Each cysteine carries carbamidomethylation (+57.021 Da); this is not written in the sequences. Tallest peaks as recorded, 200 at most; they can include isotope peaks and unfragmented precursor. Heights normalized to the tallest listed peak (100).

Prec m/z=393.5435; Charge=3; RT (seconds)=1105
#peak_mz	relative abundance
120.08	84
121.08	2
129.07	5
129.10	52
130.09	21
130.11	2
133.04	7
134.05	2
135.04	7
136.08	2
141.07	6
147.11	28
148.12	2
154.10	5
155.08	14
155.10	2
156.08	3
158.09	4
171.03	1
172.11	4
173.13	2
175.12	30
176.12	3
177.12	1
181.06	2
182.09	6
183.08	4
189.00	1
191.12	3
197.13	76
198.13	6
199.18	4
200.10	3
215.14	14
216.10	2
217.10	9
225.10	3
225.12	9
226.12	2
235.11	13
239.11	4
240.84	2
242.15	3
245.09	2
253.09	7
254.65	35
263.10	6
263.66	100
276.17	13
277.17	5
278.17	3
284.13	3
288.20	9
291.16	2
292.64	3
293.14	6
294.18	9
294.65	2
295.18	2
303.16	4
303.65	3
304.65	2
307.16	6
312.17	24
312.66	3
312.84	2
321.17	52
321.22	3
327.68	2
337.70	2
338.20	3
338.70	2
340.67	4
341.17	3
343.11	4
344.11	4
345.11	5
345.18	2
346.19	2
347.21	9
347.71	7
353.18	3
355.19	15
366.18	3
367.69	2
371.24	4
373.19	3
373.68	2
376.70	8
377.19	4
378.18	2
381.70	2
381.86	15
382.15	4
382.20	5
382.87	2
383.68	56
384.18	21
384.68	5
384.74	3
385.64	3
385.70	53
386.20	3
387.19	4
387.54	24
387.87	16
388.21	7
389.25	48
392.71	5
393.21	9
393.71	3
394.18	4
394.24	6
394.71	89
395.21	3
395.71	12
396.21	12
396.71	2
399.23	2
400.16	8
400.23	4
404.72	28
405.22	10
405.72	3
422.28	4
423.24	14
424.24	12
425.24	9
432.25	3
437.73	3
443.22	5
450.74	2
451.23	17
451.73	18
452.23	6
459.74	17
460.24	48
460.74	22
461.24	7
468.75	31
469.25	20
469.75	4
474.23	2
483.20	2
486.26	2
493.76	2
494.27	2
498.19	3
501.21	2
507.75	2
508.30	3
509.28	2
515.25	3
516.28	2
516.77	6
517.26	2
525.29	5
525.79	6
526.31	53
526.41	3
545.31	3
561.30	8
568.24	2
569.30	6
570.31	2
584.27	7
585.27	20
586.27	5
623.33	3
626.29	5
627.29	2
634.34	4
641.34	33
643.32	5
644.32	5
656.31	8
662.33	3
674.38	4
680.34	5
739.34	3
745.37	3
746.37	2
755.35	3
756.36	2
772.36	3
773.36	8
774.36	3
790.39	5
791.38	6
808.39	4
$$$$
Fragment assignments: 147.11 y1 | 294.18 y2 | 422.28 y3 | 347.21 y5++ | 404.72 y6++ | 468.75 y7++ | 312.84 y7+++ | 525.29 y8++ | 443.22 b7++ | 129.10 y1-H2O | 130.09 y1-NH3 | 338.20 y5-H2O++ | 459.74 y7-H2O++ | 460.24 y7-NH3++ | 516.28 y8-H2O++ | 225.12 b2-H2O | 353.18 b3-H2O | 312.66 b5-H2O++ | 739.34 b6-H2O | 507.75 b8-H2O++ | 215.14 a2 | 387.54 parent-H2O+++ | 400.23 internal RDK | 120.08 imm(F) | 121.08 imm(F) isotope | 130.11 y1-H2O isotope | 148.12 y1 isotope | 295.18 y2 isotope | 338.70 y5-H2O++ isotope | 347.71 y5++ isotope | 387.87 parent-H2O+++ isotope | 388.21 parent-H2O+++ 2nd isotope | 405.22 y6++ isotope | 405.72 y6++ 2nd isotope | 460.74 y7-NH3++ isotope | 461.24 y7-NH3++ 2nd isotope | 469.25 y7++ isotope | 469.75 y7++ 2nd isotope | 525.79 y8++ isotope
Peptide matches:
1. ELQDRDKFK, very strong, 99%
PTMs: none | Precursor error: -0.4 ppm | Source protein: C1q domain-containing protein (LOC127368403, A0A8C4E9R9) | Residues: 43-51 | Neutral mass: 1177.609 Da

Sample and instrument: Organism(s): Dicentrarchus labrax. Experimental condition: material: blood serum. Protease used: trypsin. Spectrometer: Orbitrap Exploris 480.